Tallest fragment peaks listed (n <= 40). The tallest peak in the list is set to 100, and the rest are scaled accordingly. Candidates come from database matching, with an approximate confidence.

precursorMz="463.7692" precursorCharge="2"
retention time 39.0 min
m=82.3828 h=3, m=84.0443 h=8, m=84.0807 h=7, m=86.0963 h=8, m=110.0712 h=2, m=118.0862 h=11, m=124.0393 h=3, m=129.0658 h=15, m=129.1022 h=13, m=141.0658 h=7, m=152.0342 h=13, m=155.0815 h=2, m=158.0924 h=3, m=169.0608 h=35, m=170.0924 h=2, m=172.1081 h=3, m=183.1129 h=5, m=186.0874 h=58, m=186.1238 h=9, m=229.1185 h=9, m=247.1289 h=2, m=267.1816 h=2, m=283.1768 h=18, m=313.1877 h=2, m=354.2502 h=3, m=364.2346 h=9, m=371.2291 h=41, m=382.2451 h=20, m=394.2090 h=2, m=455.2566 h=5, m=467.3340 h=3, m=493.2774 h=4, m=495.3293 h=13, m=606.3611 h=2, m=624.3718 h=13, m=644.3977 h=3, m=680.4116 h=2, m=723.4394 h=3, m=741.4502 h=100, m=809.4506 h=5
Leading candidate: GQPGKVIEV
Posterior probability: 99%
Modified residues: none
Elemental formula: C41H71N11O13
Theoretical neutral mass: 925.5233 Da
Precursor mass error: +0.6 ppm
Bond coverage: 4 of 8
Protein match: Ester hydrolase C11orf54 (C11orf54, Q9H0W9)
Species: Homo sapiens
Measured neutral mass: 925.524 Da
Stretches of unproven order: G1-Q2, G4-I7
Matched peaks:
y1+ 118.0862
y2+ 247.1289
y6+ 644.3977
y7+ 741.4502
y7++ 371.2291
b2+ 186.0874
b7+ 680.4116
b8+ 809.4506
y2-H2O+ 229.1185
y7-H2O+ 723.4394
b2-NH3+ 169.0608
a2+ 158.0924
p-NH3++ 455.2566
internal PG 155.0815
internal GK 186.1238
internal PGK 283.1768
internal PGKV 382.2451
internal PGKVI 495.3293
internal PGKVIE 624.3718
Imm-E-H2O 84.0443
Imm-K-NH3 84.0807
Imm-L/I 86.0963

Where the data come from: Sampled organism(s): Homo sapiens. Sample conditions: run type: fraction series; strain: SK-N-MC expressing HLA-A*02:01; material: cells; health: Ewing sarcoma; treatment: interferon gamma; dose: 100 IU/mL; time: 24 h; extract: HLA class I peptides (bb7.2 immunoprecipitation); fraction: 4. The analysis was done without digesting the sample with a protease. Fragmentation by HCD; spectra measured on Orbitrap Fusion.